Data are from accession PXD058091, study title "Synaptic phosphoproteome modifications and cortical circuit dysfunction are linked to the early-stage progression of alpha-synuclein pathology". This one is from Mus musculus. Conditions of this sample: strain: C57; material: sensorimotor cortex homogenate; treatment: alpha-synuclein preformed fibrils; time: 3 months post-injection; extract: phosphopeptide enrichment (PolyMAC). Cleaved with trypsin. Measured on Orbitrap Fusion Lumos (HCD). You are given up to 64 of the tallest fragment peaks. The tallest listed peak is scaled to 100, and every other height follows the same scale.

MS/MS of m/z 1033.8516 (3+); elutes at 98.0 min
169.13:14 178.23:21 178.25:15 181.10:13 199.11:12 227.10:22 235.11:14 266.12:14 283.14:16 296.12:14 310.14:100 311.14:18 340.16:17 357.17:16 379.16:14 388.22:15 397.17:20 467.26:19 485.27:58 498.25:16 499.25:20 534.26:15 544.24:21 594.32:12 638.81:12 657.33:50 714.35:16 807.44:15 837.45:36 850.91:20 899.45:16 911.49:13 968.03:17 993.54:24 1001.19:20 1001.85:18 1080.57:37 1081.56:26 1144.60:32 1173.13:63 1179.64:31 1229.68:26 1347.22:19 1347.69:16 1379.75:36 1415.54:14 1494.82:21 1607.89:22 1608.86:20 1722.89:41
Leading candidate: T[Phospho]PESFLGPNAALVDLDSLVSRPGPTPPGSK
Confidence: tentative
Also possible: TPES[Phospho]FLGPNAALVDLDSLVSRPGPTPPGSK - tentative
From protein: Epsin-1 (Epn1, Q80VP1)
Residues: 469-498
Species: Mus musculus
Interpreted peaks, assuming the first: 388.22 [y4] | 485.27 [y5] | 837.45 [y9] | 993.54 [y10] | 1080.57 [y11] | 1179.64 [y12] | 1379.75 [y14] | 1607.89 [y16] | 1722.89 [y17] | 911.49 [y18 2+] | 968.03 [y19 2+] | 1144.60 [y23 2+] | 1173.13 [y24 2+] | 1229.68 [y25 2+] | 467.26 [y5-H2O] | 181.10 [b2-H3PO4] | 310.14 [b3-H3PO4] | 397.17 [b4-H3PO4] | 544.24 [b5-H3PO4] | 657.33 [b6-H3PO4] | 714.35 [b7-H3PO4] | 1001.19 [p-H3PO4 3+] | 199.11 [internal PT] | 227.10 [internal PE] | 235.11 [internal SF] | 283.14 [internal PNA]